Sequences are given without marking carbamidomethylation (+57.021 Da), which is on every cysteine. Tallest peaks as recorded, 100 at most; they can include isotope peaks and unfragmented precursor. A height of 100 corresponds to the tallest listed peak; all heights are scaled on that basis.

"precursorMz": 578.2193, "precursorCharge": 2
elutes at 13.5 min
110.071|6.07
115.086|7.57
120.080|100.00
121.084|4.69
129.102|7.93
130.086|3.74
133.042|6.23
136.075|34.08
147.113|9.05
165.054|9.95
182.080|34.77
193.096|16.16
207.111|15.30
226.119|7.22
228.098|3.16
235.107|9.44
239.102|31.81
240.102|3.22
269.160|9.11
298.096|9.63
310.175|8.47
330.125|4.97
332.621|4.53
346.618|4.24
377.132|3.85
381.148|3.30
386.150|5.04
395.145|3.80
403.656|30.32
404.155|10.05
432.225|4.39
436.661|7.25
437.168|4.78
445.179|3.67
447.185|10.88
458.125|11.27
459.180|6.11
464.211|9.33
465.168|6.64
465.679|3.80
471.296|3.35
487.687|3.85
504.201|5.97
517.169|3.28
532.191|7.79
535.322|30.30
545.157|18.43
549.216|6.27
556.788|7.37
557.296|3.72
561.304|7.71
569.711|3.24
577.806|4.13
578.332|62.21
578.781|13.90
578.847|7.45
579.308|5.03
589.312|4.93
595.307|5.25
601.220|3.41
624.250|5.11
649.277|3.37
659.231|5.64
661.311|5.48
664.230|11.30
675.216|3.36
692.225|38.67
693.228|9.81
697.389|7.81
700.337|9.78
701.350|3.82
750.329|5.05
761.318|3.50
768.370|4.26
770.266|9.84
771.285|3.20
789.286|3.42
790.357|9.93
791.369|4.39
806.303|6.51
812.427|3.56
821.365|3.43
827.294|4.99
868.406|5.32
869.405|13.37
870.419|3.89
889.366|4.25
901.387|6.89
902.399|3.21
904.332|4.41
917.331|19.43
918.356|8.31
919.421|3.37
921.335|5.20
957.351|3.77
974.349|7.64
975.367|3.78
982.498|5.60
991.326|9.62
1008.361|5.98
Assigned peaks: 182.080 y1 +Y, 239.102 y2 +G, 464.211 y4 +PQ, 624.250 y5 +C, 761.318 y6 +H, 381.148 y6(2+), 921.335 y7 +C, 1008.361 y8 +S, 235.107 b2 +FS, 395.145 b3 +C, 532.191 b4 +H, 692.225 b5 +C, 346.618 b5(2+), 789.286 b6 +P, 917.331 b7 +Q, 459.180 b7(2+), 974.349 b8 +G, 487.687 b8(2+), 447.185 y4-NH3, 991.326 y8-NH3, 377.132 b3-H2O, 771.285 b6-H2O, 957.351 b8-NH3, 207.111 a2, 504.201 a4, 664.230 a5, 569.711 parent-NH3(2+), 226.119 PQ internal, 298.096 CH internal, 386.150 CPQ internal, 458.125 CHC internal, 545.157 SCHC internal, 110.071 imm H, 120.080 imm F, 133.042 imm C(cam), 136.075 imm Y, 121.084 imm F iso1, 240.102 y2 iso1, 693.228 b5 iso1
Sequence: FSCHCPQGY
Match confidence: very strong, 99%
Elemental formula: C49H66N14O15S2
Monoisotopic mass: 1154.4274 Da
Matched intensity: 50%
Bonds covered: 8 of 8
Protein's organism: Homo sapiens
Peptide ends: one end was not made by the enzyme

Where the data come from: Taxon: Homo sapiens. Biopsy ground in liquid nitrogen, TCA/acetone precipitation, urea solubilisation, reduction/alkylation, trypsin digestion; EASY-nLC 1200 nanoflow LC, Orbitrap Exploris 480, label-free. Sample details: material: colon biopsy tissue; clinical group: severe ulcerative colitis; treatment: none (no infliximab history). Cleavage enzyme: trypsin. Spectra from Orbitrap Exploris 480, fragmentation method HCD.